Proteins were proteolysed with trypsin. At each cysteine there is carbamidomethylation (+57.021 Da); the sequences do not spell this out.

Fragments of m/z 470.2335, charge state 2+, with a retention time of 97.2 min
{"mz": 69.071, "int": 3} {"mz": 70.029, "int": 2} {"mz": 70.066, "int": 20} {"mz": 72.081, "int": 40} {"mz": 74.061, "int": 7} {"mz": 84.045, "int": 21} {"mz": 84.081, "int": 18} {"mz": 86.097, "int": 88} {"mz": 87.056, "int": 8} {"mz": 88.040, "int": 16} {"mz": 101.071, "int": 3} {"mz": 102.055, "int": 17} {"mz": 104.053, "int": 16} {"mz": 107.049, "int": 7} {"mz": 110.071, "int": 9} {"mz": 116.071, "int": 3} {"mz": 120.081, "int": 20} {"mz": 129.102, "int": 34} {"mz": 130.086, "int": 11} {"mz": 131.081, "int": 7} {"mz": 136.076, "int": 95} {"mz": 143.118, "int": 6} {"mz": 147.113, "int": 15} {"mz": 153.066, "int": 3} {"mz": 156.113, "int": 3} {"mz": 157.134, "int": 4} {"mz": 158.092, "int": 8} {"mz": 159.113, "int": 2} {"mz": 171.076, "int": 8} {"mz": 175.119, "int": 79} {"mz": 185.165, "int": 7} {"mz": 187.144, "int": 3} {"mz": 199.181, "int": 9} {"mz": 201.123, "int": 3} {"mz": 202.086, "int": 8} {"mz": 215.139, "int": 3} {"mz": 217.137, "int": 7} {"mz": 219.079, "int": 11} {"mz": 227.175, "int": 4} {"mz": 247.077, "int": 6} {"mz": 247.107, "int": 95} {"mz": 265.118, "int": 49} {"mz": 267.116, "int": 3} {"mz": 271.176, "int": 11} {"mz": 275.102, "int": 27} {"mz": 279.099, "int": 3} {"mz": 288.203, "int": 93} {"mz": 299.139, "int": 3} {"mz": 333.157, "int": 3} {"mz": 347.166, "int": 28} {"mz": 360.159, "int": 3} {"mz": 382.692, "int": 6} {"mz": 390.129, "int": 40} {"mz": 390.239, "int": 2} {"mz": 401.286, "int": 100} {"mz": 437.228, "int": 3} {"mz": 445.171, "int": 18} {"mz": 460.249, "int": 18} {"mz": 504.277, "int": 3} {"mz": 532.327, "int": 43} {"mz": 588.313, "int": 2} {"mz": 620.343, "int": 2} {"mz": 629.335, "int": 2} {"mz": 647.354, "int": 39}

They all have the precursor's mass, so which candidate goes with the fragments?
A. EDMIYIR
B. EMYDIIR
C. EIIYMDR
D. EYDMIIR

Answer: D
A count of matched b and y ions gives 2 for A, 3 for B, 1 for C and 5 for D.

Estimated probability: 0.98
Fragment matches: y3 (401.286), imm Y (136.076), y2 (288.203), imm L/I (86.097), y1 (175.119), a2 (265.118), y4 (532.327), b3-H2O (390.129), y5 (647.354), b2-H2O (275.102), imm E-H2O (84.045), a1 (102.055), imm D (88.040), imm M (104.053), y2-NH3 (271.176), int DM-CO (219.079), int II-CO (199.181), y1-NH3 (158.092), int DM (247.077), int II (227.175), int YD (279.099), int DMI (360.159)